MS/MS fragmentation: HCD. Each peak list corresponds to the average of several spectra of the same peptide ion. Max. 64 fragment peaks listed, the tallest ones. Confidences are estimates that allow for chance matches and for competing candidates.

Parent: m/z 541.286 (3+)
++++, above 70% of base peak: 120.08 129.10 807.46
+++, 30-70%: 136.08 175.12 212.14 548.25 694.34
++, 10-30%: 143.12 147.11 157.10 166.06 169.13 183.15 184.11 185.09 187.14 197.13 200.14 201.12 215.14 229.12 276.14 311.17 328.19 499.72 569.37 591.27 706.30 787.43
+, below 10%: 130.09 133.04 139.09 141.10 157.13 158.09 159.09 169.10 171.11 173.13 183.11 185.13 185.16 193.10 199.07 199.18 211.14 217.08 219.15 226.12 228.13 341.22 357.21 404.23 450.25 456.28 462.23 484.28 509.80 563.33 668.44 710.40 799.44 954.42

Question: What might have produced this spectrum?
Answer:
- IKDLVVFTDENNSK (prob. 0.99)

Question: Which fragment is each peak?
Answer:
m/z 120.08: imm. F
m/z 129.10: y1-H2O
m/z 147.11: y1
m/z 706.30: y6
m/z 591.27: y5
m/z 569.37: b5
m/z 130.09: y1-NH3
m/z 668.44: b6
m/z 462.23: y4
m/z 954.42: y8
m/z 357.21: b3

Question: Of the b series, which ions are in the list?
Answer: b3, b5 and b6.